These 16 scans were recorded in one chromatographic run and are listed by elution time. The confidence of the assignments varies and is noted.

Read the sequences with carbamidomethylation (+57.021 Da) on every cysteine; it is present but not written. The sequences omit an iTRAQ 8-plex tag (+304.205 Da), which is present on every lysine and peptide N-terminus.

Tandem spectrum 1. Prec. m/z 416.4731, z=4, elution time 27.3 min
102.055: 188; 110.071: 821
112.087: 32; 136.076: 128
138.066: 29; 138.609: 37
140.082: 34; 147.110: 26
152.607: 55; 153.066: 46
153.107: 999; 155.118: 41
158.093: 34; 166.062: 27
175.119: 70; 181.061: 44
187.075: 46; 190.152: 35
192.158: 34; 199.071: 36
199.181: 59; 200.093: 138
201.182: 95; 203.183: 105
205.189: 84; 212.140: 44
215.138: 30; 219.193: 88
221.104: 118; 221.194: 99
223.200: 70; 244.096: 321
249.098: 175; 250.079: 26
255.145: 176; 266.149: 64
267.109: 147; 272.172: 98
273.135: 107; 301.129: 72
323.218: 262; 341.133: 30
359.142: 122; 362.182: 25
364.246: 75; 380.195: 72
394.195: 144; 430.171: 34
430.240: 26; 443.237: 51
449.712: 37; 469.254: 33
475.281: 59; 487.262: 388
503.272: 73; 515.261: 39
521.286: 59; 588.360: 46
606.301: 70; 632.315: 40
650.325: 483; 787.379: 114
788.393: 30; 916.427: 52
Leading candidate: ESLLEHYGGTPR (confidence 0.99)
Molecular formula: C66[13C]7H115N20[15N]O23
Intensity explained: 44%
Residues whose order the peaks leave open: E1-S2, G9-T10
Annotation: 102.055 = imm(E); 110.071 = imm(H); 112.087 = imm(R-NH3); 136.076 = imm(Y); 158.093 = y1-NH3; 175.119 = y1; 255.145 = y2-NH3; 272.172 = y2; 362.182 = LEH-H2O internal; 380.195 = LEH internal; 394.195 = y7²⁺; 430.171 = EHY internal; 430.240 = y4; 449.712 = y8-H2O²⁺; 469.254 = y5-H2O; 487.262 = y5; 503.272 = b2-H2O; 515.261 = y9²⁺; 521.286 = b2; 632.315 = y6-H2O; 650.325 = y6; 787.379 = y7; 916.427 = y8

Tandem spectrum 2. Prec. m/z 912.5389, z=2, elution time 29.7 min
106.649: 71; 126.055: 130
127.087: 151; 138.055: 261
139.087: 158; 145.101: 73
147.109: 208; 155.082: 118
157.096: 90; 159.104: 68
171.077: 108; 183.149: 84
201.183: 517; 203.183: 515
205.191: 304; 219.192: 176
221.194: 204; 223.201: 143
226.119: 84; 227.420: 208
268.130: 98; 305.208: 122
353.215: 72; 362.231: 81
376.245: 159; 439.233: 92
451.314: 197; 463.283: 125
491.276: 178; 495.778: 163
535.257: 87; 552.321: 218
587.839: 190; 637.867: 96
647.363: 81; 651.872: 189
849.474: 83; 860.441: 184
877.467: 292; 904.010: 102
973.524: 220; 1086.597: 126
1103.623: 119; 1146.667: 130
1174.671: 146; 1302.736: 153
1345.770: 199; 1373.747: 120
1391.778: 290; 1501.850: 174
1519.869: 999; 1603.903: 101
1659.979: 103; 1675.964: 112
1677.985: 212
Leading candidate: ASREEILAQAK (confidence 0.85)
Molecular formula: C65[13C]14H138N22[15N]2O24
Intensity explained: 31%
Residues whose order the peaks leave open: R3-E5
Annotation: 376.245 = b1; 439.233 = b5²⁺; 451.314 = y1; 463.283 = b2; 495.778 = b6²⁺; 552.321 = b7²⁺; 587.839 = b8²⁺; 651.872 = b9²⁺; 849.474 = a5; 860.441 = b5-NH3; 877.467 = b5; 973.524 = b6-NH3; 1086.597 = b7-NH3; 1103.623 = b7; 1174.671 = b8; 1302.736 = b9; 1345.770 = a10; 1373.747 = b10

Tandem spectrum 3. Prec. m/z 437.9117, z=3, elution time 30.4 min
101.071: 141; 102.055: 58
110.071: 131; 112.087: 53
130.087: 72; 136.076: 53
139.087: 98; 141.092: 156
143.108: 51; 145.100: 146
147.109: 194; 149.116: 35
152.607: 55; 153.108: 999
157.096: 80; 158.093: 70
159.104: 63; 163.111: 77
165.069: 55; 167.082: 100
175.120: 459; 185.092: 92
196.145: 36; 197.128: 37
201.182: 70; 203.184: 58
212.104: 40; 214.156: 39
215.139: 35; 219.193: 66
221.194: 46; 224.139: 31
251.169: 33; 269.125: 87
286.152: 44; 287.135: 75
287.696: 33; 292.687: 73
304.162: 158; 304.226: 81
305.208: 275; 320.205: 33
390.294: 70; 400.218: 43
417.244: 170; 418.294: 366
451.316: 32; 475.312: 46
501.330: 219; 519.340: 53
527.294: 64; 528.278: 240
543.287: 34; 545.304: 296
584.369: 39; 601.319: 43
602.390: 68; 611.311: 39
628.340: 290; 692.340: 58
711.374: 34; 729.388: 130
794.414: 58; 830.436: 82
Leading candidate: ITTM(+15.99)QLER (confidence 0.99)
Molecular formula: C48[13C]7H98N15[15N]O18S
Intensity explained: 44%
Organism: Capra hircus
Residues whose order the peaks leave open: none
Annotation: 101.071 = imm(Q); 102.055 = imm(E); 112.087 = imm(R-NH3); 158.093 = y1-NH3; 175.120 = y1; 286.152 = y2-H2O; 287.135 = y2-NH3; 304.162 = y2; 400.218 = y3-NH3; 417.244 = y3; 418.294 = b1; 501.330 = b2-H2O; 519.340 = b2; 527.294 = y4-H2O; 528.278 = y4-NH3; 545.304 = y4; 602.390 = b3-H2O; 628.340 = y5-CH4SO; 692.340 = y5; 729.388 = y6-CH4SO; 830.436 = y7-CH4SO

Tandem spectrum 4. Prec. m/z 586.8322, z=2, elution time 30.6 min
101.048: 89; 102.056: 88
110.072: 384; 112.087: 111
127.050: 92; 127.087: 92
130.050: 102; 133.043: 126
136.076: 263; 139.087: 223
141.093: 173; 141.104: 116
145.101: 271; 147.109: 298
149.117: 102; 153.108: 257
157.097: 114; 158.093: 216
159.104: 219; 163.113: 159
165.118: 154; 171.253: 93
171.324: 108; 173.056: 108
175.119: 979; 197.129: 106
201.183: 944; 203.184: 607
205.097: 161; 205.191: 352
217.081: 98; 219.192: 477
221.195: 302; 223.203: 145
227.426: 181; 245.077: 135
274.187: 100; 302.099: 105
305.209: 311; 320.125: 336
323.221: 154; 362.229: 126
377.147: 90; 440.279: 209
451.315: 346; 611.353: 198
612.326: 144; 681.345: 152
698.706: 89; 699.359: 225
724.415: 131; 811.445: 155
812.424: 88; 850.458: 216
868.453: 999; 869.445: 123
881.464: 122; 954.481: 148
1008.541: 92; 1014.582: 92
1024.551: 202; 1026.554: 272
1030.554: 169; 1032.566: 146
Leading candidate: GSYSLSVR (confidence 0.70)
Annotation: 112.087 = imm(R-NH3); 136.076 = imm(Y); 158.093 = y1-NH3; 175.119 = y1; 274.187 = y2; 305.209 = cleaved tag; 362.229 = b1; 612.326 = b3; 681.345 = b4-H2O; 699.359 = b4; 811.445 = y7; 881.464 = b6-H2O

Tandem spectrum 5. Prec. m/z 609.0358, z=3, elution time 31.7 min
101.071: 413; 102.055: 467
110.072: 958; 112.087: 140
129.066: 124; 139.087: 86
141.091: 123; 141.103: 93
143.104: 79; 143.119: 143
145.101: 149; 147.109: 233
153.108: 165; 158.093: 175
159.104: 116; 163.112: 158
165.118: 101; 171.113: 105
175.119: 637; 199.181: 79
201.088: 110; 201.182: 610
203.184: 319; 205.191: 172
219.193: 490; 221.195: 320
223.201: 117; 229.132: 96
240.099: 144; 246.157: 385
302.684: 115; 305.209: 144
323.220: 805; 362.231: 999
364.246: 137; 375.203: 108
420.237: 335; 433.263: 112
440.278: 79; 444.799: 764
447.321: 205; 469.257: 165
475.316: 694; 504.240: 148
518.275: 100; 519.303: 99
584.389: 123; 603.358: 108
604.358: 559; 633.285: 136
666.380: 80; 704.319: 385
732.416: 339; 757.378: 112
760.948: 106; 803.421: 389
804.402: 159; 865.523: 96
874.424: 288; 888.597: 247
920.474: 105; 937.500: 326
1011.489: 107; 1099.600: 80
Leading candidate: DVFRDPALKR (confidence 0.95)
Molecular formula: C68[13C]14H137N23[15N]2O21
Intensity explained: 20%
Residues whose order the peaks leave open: R4-D5, P6-K9
Annotation: 112.087 = imm(R-NH3); 158.093 = y1-NH3; 175.119 = y1; 420.237 = b1; 444.799 = y5²⁺; 469.257 = b5²⁺; 519.303 = b2; 603.358 = precursor-NH3³⁺; 666.380 = b3; 888.597 = y5; 920.474 = b5-NH3; 937.500 = b5

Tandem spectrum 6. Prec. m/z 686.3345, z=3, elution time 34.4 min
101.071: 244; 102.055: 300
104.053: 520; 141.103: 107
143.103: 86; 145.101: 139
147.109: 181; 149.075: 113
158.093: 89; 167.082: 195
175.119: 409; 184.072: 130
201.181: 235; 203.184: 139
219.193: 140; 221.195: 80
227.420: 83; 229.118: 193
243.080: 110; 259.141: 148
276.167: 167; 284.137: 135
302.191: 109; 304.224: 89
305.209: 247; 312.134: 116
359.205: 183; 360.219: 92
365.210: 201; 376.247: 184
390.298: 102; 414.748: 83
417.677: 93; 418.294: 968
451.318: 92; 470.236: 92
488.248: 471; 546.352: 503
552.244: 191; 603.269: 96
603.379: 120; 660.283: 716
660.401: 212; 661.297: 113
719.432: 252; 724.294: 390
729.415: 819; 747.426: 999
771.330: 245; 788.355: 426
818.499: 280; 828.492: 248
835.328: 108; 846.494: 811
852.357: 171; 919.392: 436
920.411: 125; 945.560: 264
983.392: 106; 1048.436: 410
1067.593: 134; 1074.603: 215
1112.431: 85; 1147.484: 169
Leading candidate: IQGGSVVEMQGDEM(+15.99)TR (confidence 0.99)
Molecular formula: C76[13C]7H141N24[15N]O31S2
Intensity explained: 70%
Residues whose order the peaks leave open: G11-D12, E13-M14
Annotation: 101.071 = imm(Q); 102.055 = imm(E); 104.053 = imm(M); 158.093 = y1-NH3; 175.119 = y1; 229.118 = VE internal; 259.141 = y2-NH3; 276.167 = y2; 359.205 = y3-CH4SO; 390.298 = a1; 417.677 = y7-H2O²⁺; 418.294 = b1; 488.248 = y4-CH4SO; 546.352 = b2; 552.244 = y4; 603.269 = y5-CH4SO; 603.379 = b3; 660.401 = b4; 719.432 = a5; 724.294 = y6; 729.415 = b5-H2O; 747.426 = b5; 788.355 = y7-CH4SO; 818.499 = a6; 828.492 = b6-H2O; 835.328 = y7-NH3; 846.494 = b6; 852.357 = y7; 919.392 = y8-CH4SO; 945.560 = b7; 983.392 = y8; 1048.436 = y9-CH4SO; 1074.603 = b8; 1112.431 = y9

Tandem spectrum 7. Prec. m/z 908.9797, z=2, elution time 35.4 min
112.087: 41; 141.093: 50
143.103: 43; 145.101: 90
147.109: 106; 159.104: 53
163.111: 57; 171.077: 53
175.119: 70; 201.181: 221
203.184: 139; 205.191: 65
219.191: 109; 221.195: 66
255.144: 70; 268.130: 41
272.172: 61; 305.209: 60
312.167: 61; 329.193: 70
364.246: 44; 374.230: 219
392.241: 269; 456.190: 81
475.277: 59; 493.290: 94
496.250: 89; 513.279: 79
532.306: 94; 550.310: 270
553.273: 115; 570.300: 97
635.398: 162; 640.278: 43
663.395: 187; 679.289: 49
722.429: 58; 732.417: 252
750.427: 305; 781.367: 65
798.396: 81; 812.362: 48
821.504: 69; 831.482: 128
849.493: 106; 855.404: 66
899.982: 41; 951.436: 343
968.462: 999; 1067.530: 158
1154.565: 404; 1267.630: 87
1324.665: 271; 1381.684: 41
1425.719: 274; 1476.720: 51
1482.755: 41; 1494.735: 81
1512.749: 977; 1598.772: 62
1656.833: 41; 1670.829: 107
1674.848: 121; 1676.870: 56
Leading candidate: STGISVPGPM(+15.99)GPSGPR (confidence 0.75); or STGISVP(+15.99)GPMGPSGPR (confidence 0.25)
Too few site-determining ions to place the modification firmly.
Annotation, taking the likeliest candidate: 112.087 = imm(R-NH3); 175.119 = y1; 255.144 = y2-NH3; 272.172 = y2; 312.167 = y3-NH3; 329.193 = y3; 364.246 = a1; 392.241 = b1; 456.190 = PGPM(+15.99)G internal; 475.277 = b2-H2O; 493.290 = b2; 496.250 = y5-NH3; 513.279 = y5; 532.306 = b3-H2O; 550.310 = b3; 553.273 = y6-NH3; 570.300 = y6; 635.398 = a4; 663.395 = b4; 722.429 = a5; 732.417 = b5-H2O; 750.427 = b5; 821.504 = a6; 831.482 = b6-H2O; 849.493 = b6; 899.982 = precursor-H2O²⁺; 951.436 = y10-NH3; 968.462 = y10; 1067.530 = y11; 1154.565 = y12; 1267.630 = y13; 1324.665 = y14; 1425.719 = y15

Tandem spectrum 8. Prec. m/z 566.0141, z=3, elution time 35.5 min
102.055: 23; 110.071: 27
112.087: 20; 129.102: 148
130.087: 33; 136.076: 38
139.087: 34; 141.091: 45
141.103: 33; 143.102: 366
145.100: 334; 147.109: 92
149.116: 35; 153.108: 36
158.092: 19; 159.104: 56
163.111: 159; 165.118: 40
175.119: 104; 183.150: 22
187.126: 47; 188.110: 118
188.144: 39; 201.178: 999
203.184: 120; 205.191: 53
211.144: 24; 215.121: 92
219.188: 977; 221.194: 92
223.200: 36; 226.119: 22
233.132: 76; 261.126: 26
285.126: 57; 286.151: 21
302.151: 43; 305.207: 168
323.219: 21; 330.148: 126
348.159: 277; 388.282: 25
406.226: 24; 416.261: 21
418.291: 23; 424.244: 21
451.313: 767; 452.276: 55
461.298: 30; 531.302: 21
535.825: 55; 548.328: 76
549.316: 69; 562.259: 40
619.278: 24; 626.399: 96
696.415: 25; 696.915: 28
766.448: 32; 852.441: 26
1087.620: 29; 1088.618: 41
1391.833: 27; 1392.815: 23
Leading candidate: FEGKPLLQR (confidence 0.90)
Molecular formula: C64[13C]14H130N20[15N]2O19
Intensity explained: 6%
Residues whose order the peaks leave open: E2-K4, P5-L6, L7-Q8
Annotation: 102.055 = imm(E); 112.087 = imm(R-NH3); 158.092 = y1-NH3; 175.119 = y1; 286.151 = y2-NH3; 416.261 = y3; 452.276 = b1; 535.825 = b4²⁺; 626.399 = y5

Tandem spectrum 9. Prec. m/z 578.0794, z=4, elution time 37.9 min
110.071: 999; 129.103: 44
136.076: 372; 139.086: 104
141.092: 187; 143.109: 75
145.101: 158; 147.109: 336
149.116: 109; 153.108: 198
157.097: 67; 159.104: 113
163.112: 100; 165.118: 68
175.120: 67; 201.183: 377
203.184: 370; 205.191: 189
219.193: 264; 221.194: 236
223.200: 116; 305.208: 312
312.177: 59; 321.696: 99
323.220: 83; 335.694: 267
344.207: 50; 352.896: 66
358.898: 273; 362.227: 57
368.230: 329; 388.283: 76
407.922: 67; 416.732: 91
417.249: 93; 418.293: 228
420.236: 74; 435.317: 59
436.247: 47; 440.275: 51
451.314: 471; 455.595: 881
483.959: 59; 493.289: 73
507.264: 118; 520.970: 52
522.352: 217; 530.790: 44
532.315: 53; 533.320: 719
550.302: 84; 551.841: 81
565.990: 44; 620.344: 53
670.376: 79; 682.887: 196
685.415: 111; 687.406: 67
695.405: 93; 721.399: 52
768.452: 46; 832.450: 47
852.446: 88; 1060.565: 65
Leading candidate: LDHKFDLM(+15.99)YAK (confidence 0.99)
Molecular formula: C85[13C]21H169N24[15N]3O27S
Intensity explained: 53%
Residues whose order the peaks leave open: none
Annotation: 110.071 = imm(H); 136.076 = imm(Y); 305.208 = cleaved tag; 335.694 = b3²⁺; 368.230 = b4³⁺; 416.732 = y4²⁺; 417.249 = b5³⁺; 418.293 = b1; 451.314 = y1; 455.595 = b6³⁺; 493.289 = b7³⁺; 522.352 = y2; 530.790 = y6²⁺; 533.320 = b2; 551.841 = b4²⁺; 670.376 = b3; 682.887 = b6²⁺; 685.415 = y3; 768.452 = y4-CH4SO; 832.450 = y4; 1060.565 = y6

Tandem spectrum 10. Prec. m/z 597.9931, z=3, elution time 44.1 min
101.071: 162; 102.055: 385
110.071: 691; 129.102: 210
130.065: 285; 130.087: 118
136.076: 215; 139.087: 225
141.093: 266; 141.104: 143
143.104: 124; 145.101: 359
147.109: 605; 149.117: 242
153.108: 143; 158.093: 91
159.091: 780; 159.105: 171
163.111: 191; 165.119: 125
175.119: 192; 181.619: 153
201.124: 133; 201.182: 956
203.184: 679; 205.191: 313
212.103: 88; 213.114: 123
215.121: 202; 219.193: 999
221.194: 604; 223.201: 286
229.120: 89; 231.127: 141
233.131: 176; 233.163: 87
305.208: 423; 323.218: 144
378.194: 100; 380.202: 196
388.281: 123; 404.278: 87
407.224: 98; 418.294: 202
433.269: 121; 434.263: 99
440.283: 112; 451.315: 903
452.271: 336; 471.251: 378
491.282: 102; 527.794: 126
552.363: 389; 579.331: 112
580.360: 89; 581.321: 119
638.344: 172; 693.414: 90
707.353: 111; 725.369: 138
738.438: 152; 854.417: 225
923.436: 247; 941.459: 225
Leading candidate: FEGSESLWTK (confidence 0.98)
Molecular formula: C68[13C]14H126N18[15N]2O24
Intensity explained: 26%
Organism: Capra hircus
Residues whose order the peaks leave open: F1-E2
Annotation: 102.055 = imm(E); 159.091 = imm(W); 305.208 = cleaved tag; 451.315 = y1; 552.363 = y2; 581.321 = b2; 638.344 = b3; 707.353 = b4-H2O; 725.369 = b4; 738.438 = y3; 854.417 = b5; 923.436 = b6-H2O; 941.459 = b6

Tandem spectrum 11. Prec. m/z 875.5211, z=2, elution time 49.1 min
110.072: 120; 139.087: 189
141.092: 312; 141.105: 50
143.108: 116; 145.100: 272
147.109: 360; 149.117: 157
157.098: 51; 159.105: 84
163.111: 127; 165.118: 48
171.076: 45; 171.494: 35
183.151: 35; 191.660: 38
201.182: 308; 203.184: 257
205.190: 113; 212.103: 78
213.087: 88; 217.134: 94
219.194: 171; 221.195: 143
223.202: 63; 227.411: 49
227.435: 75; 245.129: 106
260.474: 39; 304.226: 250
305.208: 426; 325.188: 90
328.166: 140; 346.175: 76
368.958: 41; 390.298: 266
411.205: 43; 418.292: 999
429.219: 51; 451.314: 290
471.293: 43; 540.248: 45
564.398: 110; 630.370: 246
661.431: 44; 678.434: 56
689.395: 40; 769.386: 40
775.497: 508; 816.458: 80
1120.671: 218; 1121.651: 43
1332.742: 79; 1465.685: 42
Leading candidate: LPDPFTPNLK (confidence 0.75)
Annotation: 305.208 = cleaved tag; 346.175 = PFT internal; 390.298 = a1; 418.292 = b1; 451.314 = y1; 564.398 = y2; 630.370 = b3; 678.434 = y3; 775.497 = y4; 1120.671 = y7; 1332.742 = y9

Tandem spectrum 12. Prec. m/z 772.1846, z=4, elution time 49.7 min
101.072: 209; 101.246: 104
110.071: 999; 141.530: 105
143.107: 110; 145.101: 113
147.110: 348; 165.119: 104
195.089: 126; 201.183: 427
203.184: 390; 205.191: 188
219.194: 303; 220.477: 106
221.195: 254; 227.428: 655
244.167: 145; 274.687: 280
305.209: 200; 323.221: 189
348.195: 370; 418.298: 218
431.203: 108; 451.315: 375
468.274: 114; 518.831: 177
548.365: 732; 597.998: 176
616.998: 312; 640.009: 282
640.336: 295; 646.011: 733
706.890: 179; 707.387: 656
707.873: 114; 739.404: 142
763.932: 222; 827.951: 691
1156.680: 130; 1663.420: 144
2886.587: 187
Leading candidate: LKGEMMDLQHGSLFLQTPK (confidence 0.99)
Molecular formula: C117[13C]21H229N34[15N]3O37S2
Intensity explained: 54%
Residues whose order the peaks leave open: K2-E4, M6-D7, L13-T17
Annotation: 101.072 = imm(Q); 110.071 = imm(H); 274.687 = y2²⁺; 305.209 = cleaved tag; 418.298 = b1; 451.315 = y1; 518.831 = b4²⁺; 548.365 = y2; 597.998 = b10³⁺; 616.998 = b11³⁺; 640.336 = y14³⁺; 646.011 = b12³⁺; 707.387 = b7²⁺; 763.932 = b8²⁺; 827.951 = b9²⁺

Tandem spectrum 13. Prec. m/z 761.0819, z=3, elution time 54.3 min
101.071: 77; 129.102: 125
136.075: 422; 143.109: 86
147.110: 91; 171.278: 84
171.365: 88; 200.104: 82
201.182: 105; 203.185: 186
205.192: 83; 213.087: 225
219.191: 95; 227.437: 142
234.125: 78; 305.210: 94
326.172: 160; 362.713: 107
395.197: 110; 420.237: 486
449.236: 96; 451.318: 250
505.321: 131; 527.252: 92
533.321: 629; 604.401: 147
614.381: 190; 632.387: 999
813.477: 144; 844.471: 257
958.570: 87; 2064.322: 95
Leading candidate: DLVPDLSNFYAQYK (confidence 0.90)
Molecular formula: C92[13C]14H161N23[15N]2O30
Intensity explained: 69%
Residues whose order the peaks leave open: P4-D5, L6-Y10, A11-Q12
Annotation: 101.071 = imm(Q); 136.075 = imm(Y); 200.104 = AQ internal; 213.087 = PD internal; 305.210 = cleaved tag; 326.172 = PDL internal; 420.237 = b1; 451.318 = y1; 533.321 = b2; 604.401 = a3; 614.381 = y2; 632.387 = b3; 813.477 = y4; 844.471 = b5

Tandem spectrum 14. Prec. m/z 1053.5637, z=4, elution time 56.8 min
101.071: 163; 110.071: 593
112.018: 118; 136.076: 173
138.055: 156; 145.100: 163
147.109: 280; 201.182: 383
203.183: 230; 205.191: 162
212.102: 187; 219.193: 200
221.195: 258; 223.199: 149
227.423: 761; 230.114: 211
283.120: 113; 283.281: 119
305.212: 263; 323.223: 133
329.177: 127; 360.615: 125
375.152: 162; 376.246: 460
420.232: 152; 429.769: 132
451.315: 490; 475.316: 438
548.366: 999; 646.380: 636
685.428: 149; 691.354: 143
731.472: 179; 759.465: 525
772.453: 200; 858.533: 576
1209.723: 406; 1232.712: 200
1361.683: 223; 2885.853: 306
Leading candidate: AVGNIVTGTDEQTQVVLNCDVLSHFPNLLSHPK (confidence 0.90)
Molecular formula: C171[13C]14H300N50[15N]2O57S
Intensity explained: 58%
Residues whose order the peaks leave open: G3-N4, T7-F25, P26-L29
Annotation: 101.071 = imm(Q); 110.071 = imm(H); 212.102 = PN internal; 230.114 = QT internal; 305.212 = cleaved tag; 375.152 = TGTD internal; 376.246 = b1; 451.315 = y1; 475.316 = b2; 548.366 = y2; 646.380 = b4; 685.428 = y3; 731.472 = a5; 759.465 = b5; 772.453 = y4; 858.533 = b6; 1209.723 = y8

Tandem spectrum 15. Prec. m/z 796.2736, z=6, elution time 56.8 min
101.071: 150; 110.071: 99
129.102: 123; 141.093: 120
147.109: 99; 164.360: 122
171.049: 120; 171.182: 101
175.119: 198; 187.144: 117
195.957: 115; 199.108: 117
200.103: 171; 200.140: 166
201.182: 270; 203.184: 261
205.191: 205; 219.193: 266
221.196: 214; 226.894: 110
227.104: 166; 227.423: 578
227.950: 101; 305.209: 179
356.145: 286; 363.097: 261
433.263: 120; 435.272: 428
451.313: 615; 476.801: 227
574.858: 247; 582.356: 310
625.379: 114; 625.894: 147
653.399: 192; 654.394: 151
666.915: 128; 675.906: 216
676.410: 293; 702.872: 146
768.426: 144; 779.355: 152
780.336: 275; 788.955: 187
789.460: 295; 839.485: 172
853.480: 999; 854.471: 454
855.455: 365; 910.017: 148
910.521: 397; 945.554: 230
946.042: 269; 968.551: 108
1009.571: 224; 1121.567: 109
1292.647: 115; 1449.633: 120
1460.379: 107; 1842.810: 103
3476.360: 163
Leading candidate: QSKPVTTPEEIAQVATISANGDKEIGNIISDAMK (confidence 0.90)
Molecular formula: C179[13C]28H351N53[15N]4O67S
Intensity explained: 44%
Residues whose order the peaks leave open: S2-K3, P4-V5, P8-E9, V14-I28
Annotation: 101.071 = imm(Q); 305.209 = cleaved tag; 356.145 = PEE internal; 433.263 = b1; 451.313 = y1; 476.801 = b3²⁺; 574.858 = b5²⁺; 582.356 = y2; 625.379 = b6²⁺; 653.399 = y3; 666.915 = b7-H2O²⁺; 675.906 = b7²⁺; 676.410 = b7²⁺ isotope; 768.426 = y4; 788.955 = b9²⁺; 789.460 = b9²⁺ isotope; 853.480 = b10²⁺; 855.455 = y5; 910.017 = b11²⁺; 945.554 = b12²⁺; 968.551 = y6; 1009.571 = b13²⁺

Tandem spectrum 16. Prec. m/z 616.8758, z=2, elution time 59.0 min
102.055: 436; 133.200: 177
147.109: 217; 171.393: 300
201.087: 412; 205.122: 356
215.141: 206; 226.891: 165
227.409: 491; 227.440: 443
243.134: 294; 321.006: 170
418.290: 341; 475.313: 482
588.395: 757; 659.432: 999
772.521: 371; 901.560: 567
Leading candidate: LGLALELEA (confidence 0.85)
Molecular formula: C49[13C]7H97N12[15N]O17
Intensity explained: 61%
Residues whose order the peaks leave open: L7-A9
Annotation: 102.055 = imm(E); 201.087 = y2-H2O; 418.290 = b1; 475.313 = b2; 588.395 = b3; 659.432 = b4; 772.521 = b5; 901.560 = b6

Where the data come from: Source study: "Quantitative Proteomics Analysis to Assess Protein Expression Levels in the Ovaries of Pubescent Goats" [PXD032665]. The sample comes from Capra hircus. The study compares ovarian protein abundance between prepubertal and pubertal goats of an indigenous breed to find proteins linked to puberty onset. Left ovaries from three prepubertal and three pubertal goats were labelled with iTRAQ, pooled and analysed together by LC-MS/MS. Sample conditions: strain: Anhui white goat; material: ovary; itraq mix: prepubertal and pubertal ovaries. Cleavage enzyme: trypsin. Measurements were performed with Q Exactive HF as the instrument.